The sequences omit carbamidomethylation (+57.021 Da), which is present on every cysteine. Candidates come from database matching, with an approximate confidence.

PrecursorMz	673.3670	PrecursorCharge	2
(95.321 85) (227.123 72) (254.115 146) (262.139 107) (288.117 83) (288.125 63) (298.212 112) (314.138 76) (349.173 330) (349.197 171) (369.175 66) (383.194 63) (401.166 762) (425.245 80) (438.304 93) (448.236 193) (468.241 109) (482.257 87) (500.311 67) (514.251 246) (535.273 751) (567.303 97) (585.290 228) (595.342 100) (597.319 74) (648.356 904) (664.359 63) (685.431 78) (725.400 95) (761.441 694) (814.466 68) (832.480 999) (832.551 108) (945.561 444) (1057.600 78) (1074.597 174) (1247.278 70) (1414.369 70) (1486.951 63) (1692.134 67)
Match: [Acetyl]-ASAELALLSVSDK - confident, 99%
Chemical formula: C58H100N14O22 | Calculated mass: 1344.7137 Da | Precursor mass error: +4.3 ppm | Cleavages seen: 9 of 12 | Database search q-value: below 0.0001 | Protein: Bifunctional purine biosynthesis protein ATIC (atic, A0A8C9X0T6) | Protein positions: 2-14 | Residues whose order the peaks leave open: A1-A3, D12-K13
What each peak is:
m/z 262.139: y2
m/z 349.173: y3
m/z 448.236: y4
m/z 535.273: y5
m/z 648.356: y6
m/z 761.441: y7
m/z 832.480: y8
m/z 945.561: y9
m/z 1074.597: y10
m/z 401.166: b4
m/z 514.251: b5
m/z 585.290: b6
m/z 814.466: y8-H2O
m/z 254.115: b3-H2O
m/z 664.359: parent-H2O++
m/z 288.117: int. SAE
m/z 298.212: int. LAL

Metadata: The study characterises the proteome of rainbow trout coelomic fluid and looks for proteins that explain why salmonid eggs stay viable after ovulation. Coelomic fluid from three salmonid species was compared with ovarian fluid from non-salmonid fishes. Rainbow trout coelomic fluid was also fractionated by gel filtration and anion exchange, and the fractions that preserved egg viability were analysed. The proteins were cleaved with trypsin. Mass spectrometer: timsTOF Pro.